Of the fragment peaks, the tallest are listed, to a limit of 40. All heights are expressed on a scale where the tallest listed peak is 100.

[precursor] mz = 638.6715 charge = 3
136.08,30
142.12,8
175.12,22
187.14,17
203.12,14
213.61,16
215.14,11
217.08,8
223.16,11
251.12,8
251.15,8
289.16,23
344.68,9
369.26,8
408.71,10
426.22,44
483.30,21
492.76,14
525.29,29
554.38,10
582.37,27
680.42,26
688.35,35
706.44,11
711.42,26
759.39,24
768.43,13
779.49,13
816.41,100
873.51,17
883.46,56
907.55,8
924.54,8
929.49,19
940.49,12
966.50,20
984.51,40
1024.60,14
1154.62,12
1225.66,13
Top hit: RVINVEGDTLGAYVHGGR at M+1
Confidence in the match: 99%
Mods: none
Molecular formula: C82H133N27O26
Matched intensity: 80%
Backbone bonds with an ion: 14 of 17
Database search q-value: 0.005
Marked peaks: 175.12 y1, 289.16 y3, 426.22 y4, 213.61 y4^2, 525.29 y5, 688.35 y6, 344.68 y6^2, 759.39 y7, 816.41 y8, 408.71 y8^2, 929.49 y9, 369.26 b3, 483.30 b4, 582.37 b5, 711.42 b6, 768.43 b7, 883.46 b8, 984.51 b9, 492.76 b9^2, 1154.62 b11, 1225.66 b12, 966.50 b9-18, 554.38 a5, 187.14 int TL-28, 215.14 int TL, 217.08 int DT, 136.08 immonium Y

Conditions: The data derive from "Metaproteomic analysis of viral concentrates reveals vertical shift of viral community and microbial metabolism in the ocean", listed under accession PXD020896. Conditions of this sample: organism: marine metagenome; material: seawater viral concentrate; extract: exoproteins 10 kDa to 0.2 µm, TCA/acetone precipitated. Protein cleavage by trypsin. Acquisition: HCD on Q Exactive.